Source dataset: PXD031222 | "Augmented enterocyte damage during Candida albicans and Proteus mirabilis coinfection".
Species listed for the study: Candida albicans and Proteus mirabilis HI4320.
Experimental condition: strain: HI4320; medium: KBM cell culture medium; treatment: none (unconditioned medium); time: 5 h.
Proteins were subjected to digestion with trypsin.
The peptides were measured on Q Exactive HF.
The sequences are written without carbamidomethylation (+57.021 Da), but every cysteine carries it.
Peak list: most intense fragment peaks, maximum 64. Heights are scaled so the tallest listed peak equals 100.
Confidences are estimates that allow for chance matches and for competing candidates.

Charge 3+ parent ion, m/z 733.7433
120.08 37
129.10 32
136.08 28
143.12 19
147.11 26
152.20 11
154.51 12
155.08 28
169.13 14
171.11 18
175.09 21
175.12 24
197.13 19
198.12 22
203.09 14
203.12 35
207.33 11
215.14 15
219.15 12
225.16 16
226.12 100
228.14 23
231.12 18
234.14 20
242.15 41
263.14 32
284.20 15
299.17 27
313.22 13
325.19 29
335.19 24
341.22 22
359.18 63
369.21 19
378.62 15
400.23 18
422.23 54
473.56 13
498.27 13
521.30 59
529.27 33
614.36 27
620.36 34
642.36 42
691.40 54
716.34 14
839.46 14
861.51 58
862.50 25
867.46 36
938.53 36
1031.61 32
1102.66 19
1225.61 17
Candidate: RKDELPQVMAGLGIAVVSTSK (very strong, 99%)
Mods: none; Chemical formula: C95H167N27O30S; Precursor error: -0.6 ppm; Bonds covered: 14 of 20; Taxon: Proteus mirabilis
Peak identities:
129.10 → y1-H2O
147.11 → y1
228.14 → internal GLG
234.14 → y2
242.15 → internal AGL
284.20 → internal LGI
299.17 → internal AGLG
325.19 → internal PQV
335.19 → y3
341.22 → internal GLGI
359.18 → internal QVM
400.23 → b3
422.23 → y4
521.30 → y5
529.27 → b4
614.36 → a5
620.36 → y6
642.36 → b5
691.40 → y7
861.51 → y9
867.46 → b7
1031.61 → y11
1102.66 → y12